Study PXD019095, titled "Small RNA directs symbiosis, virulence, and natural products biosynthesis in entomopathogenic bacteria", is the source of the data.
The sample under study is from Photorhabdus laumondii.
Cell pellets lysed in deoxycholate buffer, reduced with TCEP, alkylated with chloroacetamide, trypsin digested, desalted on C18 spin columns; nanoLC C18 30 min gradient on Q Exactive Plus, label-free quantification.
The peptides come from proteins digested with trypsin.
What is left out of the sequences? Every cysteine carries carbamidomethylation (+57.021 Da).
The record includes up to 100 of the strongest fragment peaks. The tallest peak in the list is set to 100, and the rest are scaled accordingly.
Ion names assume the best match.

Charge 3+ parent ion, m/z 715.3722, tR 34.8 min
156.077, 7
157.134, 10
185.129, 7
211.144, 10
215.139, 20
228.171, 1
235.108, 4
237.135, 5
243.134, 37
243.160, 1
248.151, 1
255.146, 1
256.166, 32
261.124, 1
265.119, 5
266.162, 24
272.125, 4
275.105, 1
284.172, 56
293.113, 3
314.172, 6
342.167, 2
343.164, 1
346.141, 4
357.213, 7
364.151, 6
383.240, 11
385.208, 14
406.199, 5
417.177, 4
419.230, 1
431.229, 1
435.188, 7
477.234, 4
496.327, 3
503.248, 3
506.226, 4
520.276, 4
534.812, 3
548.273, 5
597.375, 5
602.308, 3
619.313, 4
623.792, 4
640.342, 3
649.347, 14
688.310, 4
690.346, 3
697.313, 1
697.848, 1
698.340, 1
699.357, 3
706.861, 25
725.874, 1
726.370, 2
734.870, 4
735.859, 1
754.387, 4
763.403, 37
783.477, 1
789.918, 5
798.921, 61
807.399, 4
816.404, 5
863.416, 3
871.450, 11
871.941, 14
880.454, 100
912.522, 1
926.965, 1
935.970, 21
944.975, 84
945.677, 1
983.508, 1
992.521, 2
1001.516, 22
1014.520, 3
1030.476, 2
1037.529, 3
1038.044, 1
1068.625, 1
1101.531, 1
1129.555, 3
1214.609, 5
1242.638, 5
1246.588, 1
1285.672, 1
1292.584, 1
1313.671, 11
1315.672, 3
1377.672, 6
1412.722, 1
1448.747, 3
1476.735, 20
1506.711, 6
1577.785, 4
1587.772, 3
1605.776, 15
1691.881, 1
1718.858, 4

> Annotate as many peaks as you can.
284.172 (y(2)+ +HK), 383.240 (y(3)+ +V), 496.327 (y(4)+ +L), 597.375 (y(5)+ +T), 783.477 (y(7)+ +SV), 912.522 (y(8)+ +E), 1068.625 (y(9)+ +R), 534.812 (y(9)++), 649.347 (y(11)++ +ND), 1412.722 (y(12)+ +D), 706.861 (y(12)++), 763.403 (y(13)++ +I), 798.921 (y(14)++ +A), 880.454 (y(15)++ +Y), 944.975 (y(16)++ +E), 1001.516 (y(17)++ +I), 256.166 (b(3)+ +AAI), 385.208 (b(4)+ +E), 548.273 (b(5)+ +Y), 619.313 (b(6)+ +A), 266.162 (y(2)-H2O+), 640.342 (y(11)-H2O++), 789.918 (y(14)-H2O++), 871.450 (y(15)-H2O++), 871.941 (y(15)-NH3++), 935.970 (y(16)-H2O++), 228.171 (a(3)+), 357.213 (a(4)+), 520.276 (a(5)+), 157.134 (internal AI-CO), 185.129 (internal AI), 215.139 (internal TL), 235.108 (internal YA), 237.135 (internal VH), 243.134 (internal IE), 265.119 (internal EY-CO), 275.105 (internal EY-H2O), 293.113 (internal EY), 314.172 (internal AIE), 343.164 (internal IDN), 346.141 (internal EYA-H2O), 364.151 (internal EYA), 406.199 (internal IEY), 477.234 (internal AIEY)

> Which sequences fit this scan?
AAIEYAIDNDRESVTLVHK (very strong)

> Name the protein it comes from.
Isocitrate dehydrogenase [NADP] (GPY51_01380, A0A6L9JME1), residues 213 to 231.

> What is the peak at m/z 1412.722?
The peak at m/z 1412.722 belongs to y(12)+, i.e. the last 12 residues (DNDRESVTLVHK), charge 1+.

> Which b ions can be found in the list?
b3, b4, b5 and b6.

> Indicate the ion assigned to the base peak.
The peak at m/z 880.454 belongs to y(15)++, i.e. the last 15 residues (YAIDNDRESVTLVHK), charge 2+.